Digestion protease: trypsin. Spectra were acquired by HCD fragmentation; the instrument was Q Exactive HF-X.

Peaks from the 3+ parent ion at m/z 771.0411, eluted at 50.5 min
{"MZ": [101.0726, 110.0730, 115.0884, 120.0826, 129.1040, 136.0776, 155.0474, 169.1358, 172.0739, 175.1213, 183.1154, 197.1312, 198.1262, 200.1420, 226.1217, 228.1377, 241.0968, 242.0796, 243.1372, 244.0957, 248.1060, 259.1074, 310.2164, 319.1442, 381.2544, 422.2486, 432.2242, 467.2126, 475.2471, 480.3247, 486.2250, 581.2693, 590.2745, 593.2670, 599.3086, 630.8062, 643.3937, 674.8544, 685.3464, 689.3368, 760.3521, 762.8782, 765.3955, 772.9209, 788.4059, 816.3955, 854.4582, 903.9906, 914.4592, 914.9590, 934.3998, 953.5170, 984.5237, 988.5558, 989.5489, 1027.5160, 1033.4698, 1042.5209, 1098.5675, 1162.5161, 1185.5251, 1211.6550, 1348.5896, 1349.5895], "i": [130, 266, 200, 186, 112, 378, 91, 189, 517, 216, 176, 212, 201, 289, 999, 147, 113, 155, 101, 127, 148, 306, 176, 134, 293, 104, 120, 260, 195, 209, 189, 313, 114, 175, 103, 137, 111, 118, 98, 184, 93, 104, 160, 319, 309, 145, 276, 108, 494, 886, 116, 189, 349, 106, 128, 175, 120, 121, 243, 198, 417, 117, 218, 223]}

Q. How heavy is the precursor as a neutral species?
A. It comes to 2310.101 Da, via (m/z − 1.00728) × 3.

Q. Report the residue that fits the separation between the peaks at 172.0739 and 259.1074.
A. Between the peaks lies a gap of 87.0335, matching serine (S), for which the residue mass is 87.0320.

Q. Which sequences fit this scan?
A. NGSPQPVLAVYPTHEMDWNR [90%]

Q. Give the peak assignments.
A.
mz,ion
914.96,y15²⁺ isotope
172.07,b2
914.46,y15²⁺
1185.53,y9
136.08,imm(Y)
581.27,b6
259.11,b3
381.25,internal-PVLA
110.07,imm(H)
1349.59,y10 isotope
1348.59,y10
175.12,y1
480.32,internal-PVLAV
475.25,y3
310.22,internal-PVL
593.27,y9²⁺
242.08,b3-NH3
816.40,y13²⁺
101.07,imm(Q)
590.27,y4
241.10,b3-H2O
643.39,internal-PVLAVY
155.05,b2-NH3

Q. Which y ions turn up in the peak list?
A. y1, y3, y4, y9, y10, y13 and y15.

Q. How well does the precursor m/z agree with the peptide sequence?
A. Error in ppm: +7.1 (calculated m/z 771.0357).